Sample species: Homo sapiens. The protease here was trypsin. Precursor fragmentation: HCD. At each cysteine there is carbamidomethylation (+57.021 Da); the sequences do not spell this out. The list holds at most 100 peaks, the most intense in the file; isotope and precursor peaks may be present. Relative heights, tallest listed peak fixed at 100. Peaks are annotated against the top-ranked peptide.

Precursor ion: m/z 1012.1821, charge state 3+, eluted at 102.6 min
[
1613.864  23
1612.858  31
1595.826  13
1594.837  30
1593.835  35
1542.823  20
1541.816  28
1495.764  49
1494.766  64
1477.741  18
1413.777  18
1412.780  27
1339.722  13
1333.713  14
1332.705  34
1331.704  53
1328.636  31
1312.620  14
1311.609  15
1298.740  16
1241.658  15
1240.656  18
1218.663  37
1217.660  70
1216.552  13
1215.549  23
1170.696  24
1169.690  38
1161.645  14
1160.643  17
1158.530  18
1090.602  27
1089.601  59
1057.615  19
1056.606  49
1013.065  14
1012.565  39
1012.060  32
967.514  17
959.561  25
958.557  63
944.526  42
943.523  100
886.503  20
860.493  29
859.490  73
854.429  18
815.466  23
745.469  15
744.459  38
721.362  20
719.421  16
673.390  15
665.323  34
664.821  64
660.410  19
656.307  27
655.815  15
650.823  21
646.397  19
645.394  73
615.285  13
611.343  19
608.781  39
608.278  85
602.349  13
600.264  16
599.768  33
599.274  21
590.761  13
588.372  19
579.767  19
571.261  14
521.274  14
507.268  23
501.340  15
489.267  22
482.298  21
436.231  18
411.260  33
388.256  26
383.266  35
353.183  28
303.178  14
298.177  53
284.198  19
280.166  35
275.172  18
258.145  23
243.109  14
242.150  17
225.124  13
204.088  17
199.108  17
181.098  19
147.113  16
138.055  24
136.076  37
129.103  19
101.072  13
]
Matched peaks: 147.113 y1 +K; 275.172 y2 +Q; 388.256 y3 +L; 501.340 y4 +L; 588.372 y5 +S; 645.394 y6 +G; 744.459 y7 +V; 859.490 y8 +D; 958.557 y9 +V; 1089.601 y10 +M; 1160.643 y11 +A; 1217.660 y12 +G; 1331.704 y13 +N; 1494.766 y14 +Y; 1593.835 y15 +V; 1158.530 b10; 579.767 b10^2; 1215.549 b11 +G; 608.278 b11^2; 1328.636 b12 +L; 664.821 b12^2; 721.362 b13^2 +I; 129.103 y1-18; 258.145 y2-17; 1477.741 y14-17; 571.261 b10-17^2; 599.274 b11-18^2; 599.768 b11-17^2; 1311.609 b12-17; 655.815 b12-18^2; 656.307 b12-17^2; 101.072 a1; 242.150 int. LQ; 243.109 int. NGA; 284.198 int. GLI; 383.266 int. VGLI; 136.076 imm. Y; 600.264 b11-17^2+i; 608.781 b11^2+i; 646.397 y6+i; 665.323 b12^2+i; 745.469 y7+i; 860.493 y8+i; 959.561 y9+i; 1090.602 y10+i; 1161.645 y11+i; 1216.552 b11+i; 1218.663 y12+i; 1312.620 b12-17+i; 1332.705 y13+i; 1333.713 y13+2i; 1495.764 y14+i; 1594.837 y15+i
Peptide call: QESKDVEENVGLIVYNGAMVDVGSLLQK (near certain, 99%)
PTMs: none | Calculated mass: 3033.5329 Da | Precursor mass error: -2.8 ppm | Intensity explained: 59% | Bond coverage: 18 of 27 | From protein: Cell division cycle and apoptosis regulator protein 1 (CCAR1, Q8IX12) | Position in protein: 1013-1040 | Protein's organism: Homo sapiens